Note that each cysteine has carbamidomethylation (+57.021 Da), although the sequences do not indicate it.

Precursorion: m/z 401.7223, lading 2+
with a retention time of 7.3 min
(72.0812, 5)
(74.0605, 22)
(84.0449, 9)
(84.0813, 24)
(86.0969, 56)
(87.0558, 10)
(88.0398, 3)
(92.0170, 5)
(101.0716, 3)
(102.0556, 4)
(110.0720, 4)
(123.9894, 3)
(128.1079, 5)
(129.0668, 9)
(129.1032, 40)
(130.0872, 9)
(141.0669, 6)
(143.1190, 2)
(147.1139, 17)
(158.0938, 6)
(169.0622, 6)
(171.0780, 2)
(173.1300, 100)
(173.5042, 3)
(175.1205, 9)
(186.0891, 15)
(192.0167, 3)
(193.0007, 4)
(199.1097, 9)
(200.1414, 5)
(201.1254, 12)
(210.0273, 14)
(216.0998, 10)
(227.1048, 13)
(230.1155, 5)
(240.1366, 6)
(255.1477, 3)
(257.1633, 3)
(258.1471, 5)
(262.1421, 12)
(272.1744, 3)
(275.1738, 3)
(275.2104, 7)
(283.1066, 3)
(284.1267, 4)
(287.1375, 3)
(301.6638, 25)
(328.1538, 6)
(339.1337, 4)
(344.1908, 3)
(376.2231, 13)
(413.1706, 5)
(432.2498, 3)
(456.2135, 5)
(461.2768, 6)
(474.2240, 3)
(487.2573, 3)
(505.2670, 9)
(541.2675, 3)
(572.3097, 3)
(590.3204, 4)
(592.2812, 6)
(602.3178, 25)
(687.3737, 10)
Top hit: SIPETQK - confident
Molecular formula: C34H59N9O13
Theoretical neutral mass: 801.4232 Da
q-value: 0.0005
Neutral mass: 801.430 Da
Order not fixed by the main ion series: S1-I2
Marked peaks: 147.1139 [y1 +K] | 275.1738 [y2 +Q] | 376.2231 [y3 +T] | 505.2670 [y4 +E] | 602.3178 [y5 +P] | 301.6638 [y5^2] | 201.1254 [b2 +SI] | 129.1032 [y1-18] | 130.0872 [y1-17] | 257.1633 [y2-18] | 258.1471 [y2-17] | 487.2573 [y4-18] | 173.1300 [a2] | 199.1097 [internal PE-28] | 227.1048 [internal PE] | 230.1155 [internal TQ] | 328.1538 [internal PET] | 456.2135 [internal PETQ] | 74.0605 [immonium T] | 84.0449 [immonium E-18] | 84.0813 [immonium K-17] | 86.0969 [immonium L/I] | 101.0716 [immonium Q] | 102.0556 [immonium E]

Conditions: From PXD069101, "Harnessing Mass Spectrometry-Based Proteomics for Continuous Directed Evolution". organism=Saccharomyces cerevisiae. Experimental condition: method: nano C18 LC, Orbitrap Fusion DDA, label-free. Protein digestion was performed with trypsin. Frag. method: HCD.